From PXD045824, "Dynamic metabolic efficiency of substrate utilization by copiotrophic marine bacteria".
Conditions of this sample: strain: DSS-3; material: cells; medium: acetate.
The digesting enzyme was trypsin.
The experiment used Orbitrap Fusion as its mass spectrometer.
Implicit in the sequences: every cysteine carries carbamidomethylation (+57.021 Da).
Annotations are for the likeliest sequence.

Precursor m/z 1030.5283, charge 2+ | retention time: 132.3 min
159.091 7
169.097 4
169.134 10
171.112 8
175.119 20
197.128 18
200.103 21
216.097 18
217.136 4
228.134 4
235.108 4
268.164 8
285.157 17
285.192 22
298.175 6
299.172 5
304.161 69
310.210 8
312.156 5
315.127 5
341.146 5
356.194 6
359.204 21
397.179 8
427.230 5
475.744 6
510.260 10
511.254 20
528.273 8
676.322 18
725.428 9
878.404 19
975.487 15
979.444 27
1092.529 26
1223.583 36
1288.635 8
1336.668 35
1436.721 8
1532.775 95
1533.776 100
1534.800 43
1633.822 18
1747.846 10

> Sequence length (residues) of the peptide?
Its length is 20 residues.

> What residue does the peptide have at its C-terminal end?
The residue is arginine (R).

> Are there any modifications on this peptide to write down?
Modifications to report: none.

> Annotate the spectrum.
175.119: y1 | 304.161: y2 | 676.322: y6 | 878.404: y8 | 979.444: y9 | 1092.529: y10 | 1223.583: y11 | 1336.668: y12 | 1532.775: y14 | 1633.822: y15 | 1747.846: y16 | 200.103: b3 | 427.230: b5 | 528.273: b6 | 510.260: b6-H2O | 511.254: b6-NH3 | 169.134: internal PV-CO | 171.112: internal GL | 197.128: internal PV | 216.097: internal NT | 228.134: internal LN | 285.157: internal GLN | 298.175: internal TPV | 310.210: internal PVI | 356.194: internal AGLN | 1533.776: y14 13C

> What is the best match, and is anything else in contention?
AAGLNTPVIMLTAMSAVDER
Conf.: confident, 99%
Competing matches: none in contention